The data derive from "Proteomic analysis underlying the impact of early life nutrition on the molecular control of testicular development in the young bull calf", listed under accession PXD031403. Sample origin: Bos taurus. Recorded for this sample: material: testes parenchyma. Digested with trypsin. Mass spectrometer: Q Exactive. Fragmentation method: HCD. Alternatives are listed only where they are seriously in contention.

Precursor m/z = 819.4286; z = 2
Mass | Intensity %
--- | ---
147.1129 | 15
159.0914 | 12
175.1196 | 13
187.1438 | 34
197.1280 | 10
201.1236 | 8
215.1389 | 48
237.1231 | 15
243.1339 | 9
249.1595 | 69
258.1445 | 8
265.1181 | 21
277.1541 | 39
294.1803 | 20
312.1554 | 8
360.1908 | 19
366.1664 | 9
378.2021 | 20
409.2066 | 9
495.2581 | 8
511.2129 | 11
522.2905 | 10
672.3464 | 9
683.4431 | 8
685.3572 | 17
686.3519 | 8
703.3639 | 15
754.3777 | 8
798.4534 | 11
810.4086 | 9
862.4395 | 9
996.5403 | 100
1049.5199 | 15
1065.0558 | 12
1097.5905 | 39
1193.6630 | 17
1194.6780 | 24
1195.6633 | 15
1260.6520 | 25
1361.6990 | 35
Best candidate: IYTYTPTLYLDFK, 0.99
Elemental formula: C81H116N14O22
Precursor error: +2.3 ppm
Bond coverage: 9 of 12
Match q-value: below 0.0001
Order not fixed by the main ion series: I1-Y2, P6-L8
Peak identities: y1 = 147.1129 | int TL-CO = 187.1438 | int TL-H2O = 197.1280 | int TL = 215.1389 | int YT-CO = 237.1231 | a2 = 249.1595 | int YT = 265.1181 | b2 = 277.1541 | y2 = 294.1803 | b3-H2O = 360.1908 | int TYT = 366.1664 | b3 = 378.2021 | y3 = 409.2066 | y4 = 522.2905 | y11-H2O(2+) = 672.3464 | y5 = 685.3572 | int PTLYLD = 703.3639 | y12-NH3(2+) = 754.3777 | y8 = 996.5403 | y9 = 1097.5905 | y10 = 1260.6520 | y11 = 1361.6990